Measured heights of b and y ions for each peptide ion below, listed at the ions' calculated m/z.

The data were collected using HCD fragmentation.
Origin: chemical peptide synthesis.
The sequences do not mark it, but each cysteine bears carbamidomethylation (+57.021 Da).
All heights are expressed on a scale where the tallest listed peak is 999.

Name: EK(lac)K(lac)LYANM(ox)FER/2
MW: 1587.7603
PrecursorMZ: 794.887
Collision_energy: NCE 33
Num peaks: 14
175.119 369 y1+
304.162 102 y2+
330.166 369 b2+
451.230 152 y3+
530.282 460 b3+
598.265 67 y4+
630.308 19 y9++
643.366 22 b4+
712.308 312 y5+
730.366 26 y10++
783.345 649 y6+
946.409 999 y7+
1059.493 789 y8+
1259.609 351 y9+

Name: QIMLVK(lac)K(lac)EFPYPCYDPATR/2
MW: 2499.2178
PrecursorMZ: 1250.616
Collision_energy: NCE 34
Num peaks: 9
175.119 93 y1+
242.150 140 b2+
276.167 22 y2+
373.190 180 b3+
444.257 999 y4+
486.274 68 b4+
559.283 36 y5+
585.343 44 b5+
785.459 40 b6+

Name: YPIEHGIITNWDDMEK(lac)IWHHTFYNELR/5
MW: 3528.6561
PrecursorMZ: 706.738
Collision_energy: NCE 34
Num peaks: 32
175.119 248 y1+
261.123 126 b2+
288.203 547 y2+
417.246 62 y3+
462.253 67 b8++
503.250 64 b4+
531.289 174 y4+
540.267 172 y8++
569.798 176 b10++
608.797 392 y9++
659.321 60 y14+++
662.838 53 b11++
694.352 443 y5+
697.330 64 b6+
701.836 269 y10++
758.378 272 y11++
777.865 104 b13++
798.032 60 y17+++
841.420 420 y6+
858.436 650 y12++
922.958 626 y13++
942.468 713 y7+
988.478 307 y14++
1024.546 110 b9+
1045.991 535 y15++
1079.527 999 y8+
1103.505 499 y16++
1138.589 292 b10+
1196.544 154 y17++
1216.586 505 y9+
1402.665 341 y10+
1515.749 115 y11+